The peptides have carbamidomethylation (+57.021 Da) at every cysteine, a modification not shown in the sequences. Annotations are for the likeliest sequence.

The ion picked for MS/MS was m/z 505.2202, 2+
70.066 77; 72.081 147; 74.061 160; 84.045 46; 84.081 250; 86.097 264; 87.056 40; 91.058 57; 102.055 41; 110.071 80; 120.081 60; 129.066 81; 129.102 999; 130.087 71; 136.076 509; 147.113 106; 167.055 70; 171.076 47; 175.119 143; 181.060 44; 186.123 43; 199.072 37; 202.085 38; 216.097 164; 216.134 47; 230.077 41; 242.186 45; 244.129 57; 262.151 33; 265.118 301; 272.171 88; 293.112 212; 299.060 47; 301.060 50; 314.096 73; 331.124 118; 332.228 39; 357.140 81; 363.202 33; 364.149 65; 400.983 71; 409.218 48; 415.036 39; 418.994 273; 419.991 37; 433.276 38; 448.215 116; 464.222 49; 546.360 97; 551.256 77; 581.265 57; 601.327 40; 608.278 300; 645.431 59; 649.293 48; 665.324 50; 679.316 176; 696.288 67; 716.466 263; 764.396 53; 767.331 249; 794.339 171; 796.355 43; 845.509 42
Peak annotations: 175.12 = y1, 464.22 = y3, 551.26 = y4, 608.28 = y5, 679.32 = y6, 794.34 = y7, 216.10 = b2, 331.12 = b3, 199.07 = b2-NH3, 314.10 = b3-NH3, 74.06 = a1, 87.06 = immonium N
Putative IDs:
  TNDAGSSW[Oxidation]R (moderate)
Measured neutral mass: 1008.426 Da

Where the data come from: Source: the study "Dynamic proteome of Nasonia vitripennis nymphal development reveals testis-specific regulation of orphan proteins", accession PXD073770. Source species: Nasonia vitripennis. Protease used: trypsin. Measurements were performed with Q Exactive HF as the instrument.